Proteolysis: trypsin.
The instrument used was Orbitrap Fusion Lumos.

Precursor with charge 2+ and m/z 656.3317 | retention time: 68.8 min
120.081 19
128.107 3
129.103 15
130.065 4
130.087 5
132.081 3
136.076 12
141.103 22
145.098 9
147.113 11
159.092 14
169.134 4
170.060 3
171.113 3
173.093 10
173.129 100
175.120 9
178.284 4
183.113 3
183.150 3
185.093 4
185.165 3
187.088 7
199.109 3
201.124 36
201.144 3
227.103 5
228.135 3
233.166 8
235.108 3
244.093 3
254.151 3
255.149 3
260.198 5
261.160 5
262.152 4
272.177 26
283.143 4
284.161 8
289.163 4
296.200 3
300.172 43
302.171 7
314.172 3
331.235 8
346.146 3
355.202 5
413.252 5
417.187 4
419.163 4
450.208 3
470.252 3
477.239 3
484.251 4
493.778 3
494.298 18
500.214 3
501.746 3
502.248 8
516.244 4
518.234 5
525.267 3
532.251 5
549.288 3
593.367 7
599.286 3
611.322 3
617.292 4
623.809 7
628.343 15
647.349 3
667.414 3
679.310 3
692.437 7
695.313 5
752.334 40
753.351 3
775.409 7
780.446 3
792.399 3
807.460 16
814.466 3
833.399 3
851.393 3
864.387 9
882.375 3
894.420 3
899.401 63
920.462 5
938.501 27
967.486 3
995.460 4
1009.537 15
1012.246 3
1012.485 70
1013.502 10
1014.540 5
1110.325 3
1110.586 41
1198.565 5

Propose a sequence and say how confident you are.
LWLFGYNENR, 0.99

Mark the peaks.
120.08 → Imm-F
136.08 → Imm-Y
159.09 → Imm-W
175.12 → y1
272.18 → a2
289.16 → y2
300.17 → b2
413.25 → b3
450.21 → y7++
532.25 → y4
695.31 → y5
752.33 → y6
882.38 → y7-NH3
899.40 → y7
995.46 → y8-NH3
1012.49 → y8
1198.57 → y9

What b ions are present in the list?
b2 and b3.